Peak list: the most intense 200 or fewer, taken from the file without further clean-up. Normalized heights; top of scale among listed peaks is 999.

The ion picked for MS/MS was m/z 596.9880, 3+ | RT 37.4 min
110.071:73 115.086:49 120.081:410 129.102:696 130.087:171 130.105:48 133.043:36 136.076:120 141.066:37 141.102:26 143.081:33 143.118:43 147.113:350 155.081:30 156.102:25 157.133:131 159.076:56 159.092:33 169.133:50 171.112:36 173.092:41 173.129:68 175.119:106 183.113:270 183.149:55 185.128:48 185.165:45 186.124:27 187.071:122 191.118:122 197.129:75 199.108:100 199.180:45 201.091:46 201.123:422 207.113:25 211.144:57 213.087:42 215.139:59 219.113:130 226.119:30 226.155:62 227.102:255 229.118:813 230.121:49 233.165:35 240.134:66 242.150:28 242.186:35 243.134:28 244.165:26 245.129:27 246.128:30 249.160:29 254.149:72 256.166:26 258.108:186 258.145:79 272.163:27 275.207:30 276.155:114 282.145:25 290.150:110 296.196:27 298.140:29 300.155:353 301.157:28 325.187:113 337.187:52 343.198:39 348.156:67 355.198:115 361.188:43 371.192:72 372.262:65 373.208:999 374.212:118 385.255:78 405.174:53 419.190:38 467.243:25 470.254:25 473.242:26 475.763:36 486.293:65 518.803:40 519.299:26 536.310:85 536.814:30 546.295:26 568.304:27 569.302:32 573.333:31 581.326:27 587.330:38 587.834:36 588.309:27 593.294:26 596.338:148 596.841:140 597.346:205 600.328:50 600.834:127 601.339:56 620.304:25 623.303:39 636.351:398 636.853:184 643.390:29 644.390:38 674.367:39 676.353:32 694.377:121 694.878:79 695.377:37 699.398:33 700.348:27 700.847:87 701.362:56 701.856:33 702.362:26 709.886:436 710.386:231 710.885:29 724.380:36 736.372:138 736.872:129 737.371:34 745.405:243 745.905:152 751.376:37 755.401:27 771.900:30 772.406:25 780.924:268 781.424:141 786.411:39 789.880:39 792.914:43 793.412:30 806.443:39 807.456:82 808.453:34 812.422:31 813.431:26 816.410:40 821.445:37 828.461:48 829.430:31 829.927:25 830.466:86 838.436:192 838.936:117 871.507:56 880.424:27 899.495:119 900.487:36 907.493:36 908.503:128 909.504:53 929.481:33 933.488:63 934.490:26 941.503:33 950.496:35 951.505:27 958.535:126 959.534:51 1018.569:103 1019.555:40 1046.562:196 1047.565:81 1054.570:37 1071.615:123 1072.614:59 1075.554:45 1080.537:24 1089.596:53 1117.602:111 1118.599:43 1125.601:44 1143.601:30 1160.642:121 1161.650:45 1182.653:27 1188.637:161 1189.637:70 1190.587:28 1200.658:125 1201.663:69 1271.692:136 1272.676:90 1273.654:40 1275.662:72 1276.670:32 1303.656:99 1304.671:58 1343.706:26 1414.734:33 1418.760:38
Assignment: LDAAFAEIQRTSLPEK 0.99
Error: +0.2 ppm | Explained intensity: 60% | Backbone bonds with an ion: 14 of 15 | Precursor neutral mass: 1787.942 Da | Residues the ladder does not order: T11-S12
Peak assignments:
- AA-CO internal, 115.086
- Imm-F, 120.081
- y1-H2O, 129.102
- y1-NH3, 130.087
- y1-H2O+i, 130.105
- AA internal, 143.081
- y1, 147.113
- DA-CO internal, 159.076
- LP-CO internal, 183.149
- DA internal, 187.071
- AF-CO internal, 191.118
- PE-CO internal, 199.108
- a2, 201.123
- LP internal, 211.144
- EI-CO internal, 215.139
- AF internal, 219.113
- PE internal, 227.102
- b2, 229.118
- b2+i, 230.121
- IQ internal, 242.150
- EI internal, 243.134
- DAA internal, 258.108
- y2-H2O, 258.145
- a3, 272.163
- y2, 276.155
- b3-H2O, 282.145
- AAF internal, 290.150
- b3, 300.155
- b3+i, 301.157
- a4, 343.198
- FAE internal, 348.156
- y3-H2O, 355.198
- AAFA internal, 361.188
- b4, 371.192
- y3, 373.208
- y3+i, 374.212
- DAAF internal, 405.174
- AFAE internal, 419.190
- y4, 486.293
- y9^2, 536.310
- y9^2+i, 536.814
- y10^2, 600.834
- y10^2+i, 601.339
- y11^2, 636.351
- y11^2+i, 636.853
- y6, 674.367
- y12^2, 709.886
- y12^2+i, 710.386
- y12^2+2i, 710.885
- y13^2, 745.405
- y13^2+i, 745.905
- y14^2, 780.924
- y14^2+i, 781.424
- y15-H2O^2, 829.430
- y15-H2O^2+i, 829.927
- y7, 830.466
- y15^2, 838.436
- y15^2+i, 838.936
- y8-NH3, 941.503
- y8, 958.535
- y8+i, 959.534
- y9, 1071.615
- y9+i, 1072.614
- y10-H2O, 1182.653
- y10, 1200.658
- y10+i, 1201.663
- y11, 1271.692
- a12, 1275.662
- a12+i, 1276.670
- b12, 1303.656
- y12, 1418.760

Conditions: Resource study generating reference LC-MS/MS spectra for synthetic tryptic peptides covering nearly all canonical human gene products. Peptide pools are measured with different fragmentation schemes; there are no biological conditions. Sample conditions: run type: standard. Fragmentation was carried out by HCD. Material: synthetic peptides.